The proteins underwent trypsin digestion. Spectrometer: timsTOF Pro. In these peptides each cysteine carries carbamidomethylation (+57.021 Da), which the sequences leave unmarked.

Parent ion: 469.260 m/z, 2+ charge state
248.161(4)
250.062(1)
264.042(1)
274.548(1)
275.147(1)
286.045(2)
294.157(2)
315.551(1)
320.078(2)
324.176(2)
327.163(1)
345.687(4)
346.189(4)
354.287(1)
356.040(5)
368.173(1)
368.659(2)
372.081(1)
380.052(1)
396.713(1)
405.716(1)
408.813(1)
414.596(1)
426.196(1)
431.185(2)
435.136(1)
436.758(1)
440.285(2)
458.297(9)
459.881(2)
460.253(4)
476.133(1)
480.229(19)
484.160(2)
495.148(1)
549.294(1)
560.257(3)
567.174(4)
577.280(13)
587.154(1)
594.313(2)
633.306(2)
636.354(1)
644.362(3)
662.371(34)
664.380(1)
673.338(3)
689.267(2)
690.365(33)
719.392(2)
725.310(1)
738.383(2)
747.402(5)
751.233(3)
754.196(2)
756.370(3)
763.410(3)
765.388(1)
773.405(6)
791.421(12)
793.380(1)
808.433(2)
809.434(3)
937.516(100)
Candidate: HRGEPITK
Confidence: 95%
Chemical formula: C40H68N14O12
Matched intensity: 73%
Backbone bonds with an ion: 5 of 7
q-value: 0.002
Source protein: Methyl-accepting chemotaxis protein McpR, putative (CC_2810, Q9A4M0)
Protein positions: 55-62
Species: Caulobacter vibrioides
Observed mass: 936.505 Da
Explained peaks:
prec	937.516
a6	662.371
b6	690.365
b4	480.229
b5	577.280
b7	791.421
y4	458.297
b7-H2O	773.405
prec-H2O^2+	460.253
y2	248.161
b6^2+	345.687
b5-NH3	560.257
y6	644.362
b6-NH3	673.338
y4-H2O	440.285